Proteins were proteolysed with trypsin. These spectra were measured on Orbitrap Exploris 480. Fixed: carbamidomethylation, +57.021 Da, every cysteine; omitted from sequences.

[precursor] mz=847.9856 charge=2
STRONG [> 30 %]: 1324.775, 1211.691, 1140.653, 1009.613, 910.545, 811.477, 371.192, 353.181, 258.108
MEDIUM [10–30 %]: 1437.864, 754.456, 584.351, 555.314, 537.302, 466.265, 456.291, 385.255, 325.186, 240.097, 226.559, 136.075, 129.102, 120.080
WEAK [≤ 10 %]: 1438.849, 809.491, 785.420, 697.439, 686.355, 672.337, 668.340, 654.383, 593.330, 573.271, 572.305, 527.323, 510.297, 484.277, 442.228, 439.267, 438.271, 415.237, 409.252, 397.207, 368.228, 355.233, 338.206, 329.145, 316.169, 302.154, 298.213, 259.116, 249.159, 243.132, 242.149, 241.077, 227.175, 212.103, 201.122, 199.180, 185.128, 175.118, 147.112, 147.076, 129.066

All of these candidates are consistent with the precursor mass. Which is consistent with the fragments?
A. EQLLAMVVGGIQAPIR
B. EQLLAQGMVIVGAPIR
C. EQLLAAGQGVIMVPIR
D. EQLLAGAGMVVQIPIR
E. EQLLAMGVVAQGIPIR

Option: A; peptide: EQLLAMVVGGIQAPIR. b and y ion matches: 19 for A, 11 for B, 10 for C, 10 for D and 13 for E.

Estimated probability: 99%
Labelled peaks:
y1 175.118
int. LA 185.128
int. LL-CO 199.180
int. LL 227.175
b2-H2O 240.097
int. QL 242.149
b2 258.108
int. LLA 298.213
int. AMV 302.154
int. LAM 316.169
b3-H2O 353.181
int. QLL 355.233
y3-NH3 368.228
b3 371.192
y3 385.255
int. LAMV 415.237
y4-NH3 439.267
y4 456.291
b4-H2O 466.265
b4 484.277
b5-H2O 537.302
b5 555.314
y5 584.351
y13-NH3²⁺ 654.383
b6-H2O 668.340
b6 686.355
y6 697.439
y7 754.456
b7 785.420
y8 811.477
y9 910.545
y10 1009.613
y11 1140.653
y12 1211.691
y13 1324.775
y14 1437.864